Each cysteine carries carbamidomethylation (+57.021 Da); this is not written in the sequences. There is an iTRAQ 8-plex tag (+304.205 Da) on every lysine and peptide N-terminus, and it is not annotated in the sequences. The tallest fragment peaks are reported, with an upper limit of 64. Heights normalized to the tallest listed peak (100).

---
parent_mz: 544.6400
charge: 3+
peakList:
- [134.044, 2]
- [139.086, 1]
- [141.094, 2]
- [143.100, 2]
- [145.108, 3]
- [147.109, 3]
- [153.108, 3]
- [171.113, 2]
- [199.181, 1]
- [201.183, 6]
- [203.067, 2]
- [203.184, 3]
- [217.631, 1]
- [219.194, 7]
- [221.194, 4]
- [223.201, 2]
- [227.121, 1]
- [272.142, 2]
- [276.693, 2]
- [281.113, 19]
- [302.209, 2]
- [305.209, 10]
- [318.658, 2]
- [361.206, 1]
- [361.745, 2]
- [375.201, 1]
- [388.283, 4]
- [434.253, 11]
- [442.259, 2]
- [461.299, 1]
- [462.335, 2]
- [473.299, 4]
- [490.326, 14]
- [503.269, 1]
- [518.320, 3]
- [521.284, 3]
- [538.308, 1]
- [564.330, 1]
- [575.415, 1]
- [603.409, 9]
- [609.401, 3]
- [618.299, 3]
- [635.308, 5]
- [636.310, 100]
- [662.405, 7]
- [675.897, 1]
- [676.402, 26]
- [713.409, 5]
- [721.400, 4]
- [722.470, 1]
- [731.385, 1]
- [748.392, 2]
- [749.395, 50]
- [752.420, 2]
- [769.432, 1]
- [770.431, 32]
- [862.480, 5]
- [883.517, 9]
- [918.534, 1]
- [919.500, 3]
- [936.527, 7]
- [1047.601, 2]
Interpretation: ESDILGKFD
How sure: almost certain, 99%
Intensity explained: 76% | Backbone bonds with an ion: 8 of 8 | Protein match: Uncharacterized protein (PTTT1_LOCUS29696, A0A8J9S7N3) | Stretches of unproven order: none
Explained peaks: 134.044 [y1], 171.113 [int LG], 203.067 [int SD], 281.113 [y2], 305.209 [intact tag], 434.253 [b1], 442.259 [y5++], 462.335 [int GK-CO], 490.326 [int GK], 503.269 [b2-H2O], 521.284 [b2], 603.409 [int LGK], 618.299 [b3-H2O], 636.310 [b3], 676.402 [b7++], 713.409 [y3], 721.400 [a4], 731.385 [b4-H2O], 749.395 [b4], 752.420 [y4-H2O], 770.431 [y4], 862.480 [b5], 883.517 [y5], 919.500 [b6]

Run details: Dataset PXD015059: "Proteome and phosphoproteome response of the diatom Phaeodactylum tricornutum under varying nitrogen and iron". The analysed material came from Phaeodactylum tricornutum. Conditions of this sample: material: cells. Protease: trypsin. Which instrument? LTQ Orbitrap Velos.